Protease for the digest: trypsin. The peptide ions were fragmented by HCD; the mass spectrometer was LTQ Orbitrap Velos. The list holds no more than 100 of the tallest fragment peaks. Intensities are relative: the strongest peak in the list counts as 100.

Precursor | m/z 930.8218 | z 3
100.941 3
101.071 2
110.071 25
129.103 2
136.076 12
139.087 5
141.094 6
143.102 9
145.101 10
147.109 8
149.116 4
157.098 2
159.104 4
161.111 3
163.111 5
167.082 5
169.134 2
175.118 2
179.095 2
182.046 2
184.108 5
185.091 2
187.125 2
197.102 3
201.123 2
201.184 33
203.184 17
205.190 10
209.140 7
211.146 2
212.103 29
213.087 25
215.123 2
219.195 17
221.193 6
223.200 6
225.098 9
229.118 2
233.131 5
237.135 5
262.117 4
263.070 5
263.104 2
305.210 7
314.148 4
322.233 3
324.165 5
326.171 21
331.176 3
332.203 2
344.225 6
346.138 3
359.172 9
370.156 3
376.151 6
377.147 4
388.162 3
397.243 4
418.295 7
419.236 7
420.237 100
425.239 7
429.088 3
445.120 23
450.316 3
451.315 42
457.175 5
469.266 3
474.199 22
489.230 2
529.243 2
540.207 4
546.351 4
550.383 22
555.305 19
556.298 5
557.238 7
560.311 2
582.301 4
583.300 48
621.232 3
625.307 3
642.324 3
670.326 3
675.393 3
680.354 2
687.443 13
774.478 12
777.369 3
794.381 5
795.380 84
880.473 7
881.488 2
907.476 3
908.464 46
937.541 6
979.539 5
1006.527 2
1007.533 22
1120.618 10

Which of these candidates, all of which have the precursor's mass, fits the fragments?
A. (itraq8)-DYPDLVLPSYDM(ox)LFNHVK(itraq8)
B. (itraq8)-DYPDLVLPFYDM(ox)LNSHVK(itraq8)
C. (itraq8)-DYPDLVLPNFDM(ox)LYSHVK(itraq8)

Candidate C. b and y ions matched to peaks: 11 for A, 12 for B and 14 for C.

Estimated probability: 0.99
Peak assignments: 110.071 imm(H), 136.076 imm(Y), 184.108 int PN-28, 185.091 int PD-28, 197.102 int SH-28, 201.123 int DL-28, 209.140 int HV-28, 211.146 int LP, 212.103 int PN, 213.087 int PD, 225.098 int SH, 229.118 int DL, 237.135 int HV, 262.117 int NF, 263.070 int DM(ox), 263.104 int FD, 305.210 whole tag, 324.165 int SHV, 326.171 int PDL, 344.225 y3^2+, 359.172 int PNF, 370.156 int YSH-18, 376.151 int YPD, 377.147 int NFD, 388.162 int YSH, 420.237 b1, 425.239 int PDLV, 451.315 y1, 469.266 y5^2+, 474.199 int PNFD, 489.230 int YPDL, 550.383 y2, 555.305 a2, 583.300 b2, 621.232 int PNFDM(ox), 680.354 b3, 687.443 y3, 774.478 y4, 777.369 b4-18, 795.380 b4, 880.473 a5, 881.488 a5 M+1, 908.464 b5, 937.541 y5, 979.539 a6, 1007.533 b6, 1120.618 b7